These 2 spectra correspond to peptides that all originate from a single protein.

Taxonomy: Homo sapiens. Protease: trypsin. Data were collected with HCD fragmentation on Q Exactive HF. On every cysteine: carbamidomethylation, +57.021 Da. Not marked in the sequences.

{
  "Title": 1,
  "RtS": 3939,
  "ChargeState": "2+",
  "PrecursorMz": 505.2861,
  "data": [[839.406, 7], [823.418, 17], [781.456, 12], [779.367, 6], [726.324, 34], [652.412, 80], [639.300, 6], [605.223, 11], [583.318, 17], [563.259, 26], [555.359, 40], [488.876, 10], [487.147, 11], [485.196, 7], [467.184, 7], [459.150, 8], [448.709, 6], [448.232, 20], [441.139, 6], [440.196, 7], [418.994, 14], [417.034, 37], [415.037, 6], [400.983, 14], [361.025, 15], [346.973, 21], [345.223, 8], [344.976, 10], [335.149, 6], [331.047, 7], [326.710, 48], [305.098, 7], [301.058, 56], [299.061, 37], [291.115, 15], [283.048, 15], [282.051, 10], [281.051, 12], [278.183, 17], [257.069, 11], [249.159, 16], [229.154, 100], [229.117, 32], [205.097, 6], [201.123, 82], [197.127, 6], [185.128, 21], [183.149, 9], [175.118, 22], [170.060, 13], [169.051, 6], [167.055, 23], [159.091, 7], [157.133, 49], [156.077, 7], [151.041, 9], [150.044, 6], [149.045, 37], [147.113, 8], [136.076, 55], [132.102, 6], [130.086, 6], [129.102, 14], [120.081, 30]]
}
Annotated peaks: y1 +R = 175.118, y3 +VA = 345.223, y5 +PI = 555.359, y5^2+ = 278.183, y6 +P = 652.412, y6^2+ = 326.710, y7 +E = 781.456, b2 +DL = 229.117, a2 = 201.123
Call: DLEPPIVAR (confidence 98%)

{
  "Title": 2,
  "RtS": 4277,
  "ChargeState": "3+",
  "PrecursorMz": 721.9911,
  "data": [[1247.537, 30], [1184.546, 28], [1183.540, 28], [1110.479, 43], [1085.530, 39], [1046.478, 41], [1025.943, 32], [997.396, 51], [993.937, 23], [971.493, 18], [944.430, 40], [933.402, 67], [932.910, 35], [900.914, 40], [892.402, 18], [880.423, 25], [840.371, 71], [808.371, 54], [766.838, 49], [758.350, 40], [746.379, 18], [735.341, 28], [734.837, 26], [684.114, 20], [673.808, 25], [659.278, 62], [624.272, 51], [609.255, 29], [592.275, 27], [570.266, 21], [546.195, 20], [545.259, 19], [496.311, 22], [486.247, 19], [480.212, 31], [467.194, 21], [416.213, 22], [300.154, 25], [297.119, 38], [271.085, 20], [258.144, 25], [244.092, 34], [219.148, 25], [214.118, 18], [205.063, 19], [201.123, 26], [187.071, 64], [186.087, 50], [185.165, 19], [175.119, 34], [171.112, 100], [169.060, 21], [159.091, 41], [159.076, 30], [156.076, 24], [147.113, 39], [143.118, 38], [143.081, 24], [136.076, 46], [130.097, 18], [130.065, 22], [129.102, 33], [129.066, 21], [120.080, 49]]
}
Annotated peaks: y1 +K = 147.113, y4 +GM[+15.9949]E = 480.212, y5 +E = 609.255, y8 +CEV = 997.396, y9 +L = 1110.479, y10 +H = 1247.537, y10^2+ = 624.272, y11^2+ +V = 673.808, y13^2+ +GE = 766.838, y14^2+ +F = 840.371, y16^2+ +GQ = 932.910, y18^2+ +GE = 1025.943, b2 +LG = 171.112, b3 +E = 300.154, y1-H2O = 129.102, y2-H2O = 258.144, y4-CH4SO = 416.213, y5-CH4SO = 545.259, y8-CH4SO = 933.402, y9-CH4SO = 1046.478, y10-CH4SO = 1183.540, y10-CH4SO^2+ = 592.275, y13-CH4SO^2+ = 734.837, y14-CH4SO^2+ = 808.371, y16-CH4SO^2+ = 900.914, a2 = 143.118, int(GEG) = 244.092, F immonium = 120.080, y13-CH4SO^2+ isotope = 735.341, y10-CH4SO isotope = 1184.546
Call: LGEGQFGEVHLCEVEGM[+15.9949]EK (confidence 99%)

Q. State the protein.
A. Discoidin domain-containing receptor 2 (DDR2, Q16832).

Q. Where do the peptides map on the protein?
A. DLEPPIVAR (154-162), LGEGQFGEVHLCEVEGMEK (569-587).

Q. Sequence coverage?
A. Covered: 28 of 855 residues = 3%.